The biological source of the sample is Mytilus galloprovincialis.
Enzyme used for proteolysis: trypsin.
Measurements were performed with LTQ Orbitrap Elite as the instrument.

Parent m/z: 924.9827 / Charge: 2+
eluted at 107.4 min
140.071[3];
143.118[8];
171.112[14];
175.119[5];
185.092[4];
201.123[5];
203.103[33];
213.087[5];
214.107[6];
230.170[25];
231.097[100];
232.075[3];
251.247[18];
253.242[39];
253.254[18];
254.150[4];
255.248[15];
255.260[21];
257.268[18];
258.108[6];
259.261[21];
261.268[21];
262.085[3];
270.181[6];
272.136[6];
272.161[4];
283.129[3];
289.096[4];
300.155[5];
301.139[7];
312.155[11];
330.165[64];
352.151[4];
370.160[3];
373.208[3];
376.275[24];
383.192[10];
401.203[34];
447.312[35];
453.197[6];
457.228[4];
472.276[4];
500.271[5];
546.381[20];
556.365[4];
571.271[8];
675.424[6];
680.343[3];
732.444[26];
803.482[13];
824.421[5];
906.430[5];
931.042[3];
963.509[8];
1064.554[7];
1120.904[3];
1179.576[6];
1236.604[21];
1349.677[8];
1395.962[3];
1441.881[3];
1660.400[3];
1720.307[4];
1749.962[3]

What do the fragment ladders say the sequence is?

The precursor sits at m/z 924.9827 with charge 2+, so the neutral mass is 1847.951 Da.

y ions in order from the C-terminus, measured from water plus a proton (19.018):
y1 376.275: +357.257 = K(+229.16)
y2 447.312: +71.037 = A
y3 546.381: +99.069 = V
y4 675.424: +129.043 = E
y5 732.444: +57.020 = G
y6 803.482: +71.038 = A
y7 963.509: +160.027 = C(+57.02)
y8 1064.554: +101.045 = T
y9 1179.576: +115.022 = D
y10 1236.604: +57.028 = G
Intact peptide (MH+) less the final y ion: 612.35 = an unread stretch

In the b series, reading runs from the N-terminus and begins at a proton (1.007):
b2 231.097: +230.090 = a gap that may be E + T, or M + V (this step gives no order)
b3 330.165: +99.068 = V
b4 401.203: +71.038 = A
b5 500.271: +99.068 = V

Joining the ladders at b 500.271 and y 1236.604: 113.09 = L/I

That gives (230.090 Da)VAVLGDTC(+57.02)AGEVAK(+229.16); these steps do not settle the rest. Each L may be isoleucine.

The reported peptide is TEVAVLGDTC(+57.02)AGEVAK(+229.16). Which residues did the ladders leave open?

- TE: calculated 230.090, observed 230.090
The whole peptide comes to 1847.950 Da, against 1847.951 measured.

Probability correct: 99%
Assigned peaks: 143.118 internal-VA-CO | 171.112 internal-VA | 203.103 a2 | 213.087 b2-H2O | 230.170 whole tag | 231.097 b2 | 232.075 internal-C(+57.02)A | 258.108 internal-AGE | 262.085 internal-TC(+57.02) | 270.181 internal-VAV | 289.096 internal-C(+57.02)AG | 300.155 internal-EVA | 312.155 b3-H2O | 330.165 b3 | 373.208 a4 | 376.275 y1 | 383.192 b4-H2O | 401.203 b4 | 447.312 y2 | 472.276 a5 | 500.271 b5 | 546.381 y3 | 675.424 y4 | 732.444 y5 | 803.482 y6 | 963.509 y7 | 1064.554 y8 | 1179.576 y9 | 1236.604 y10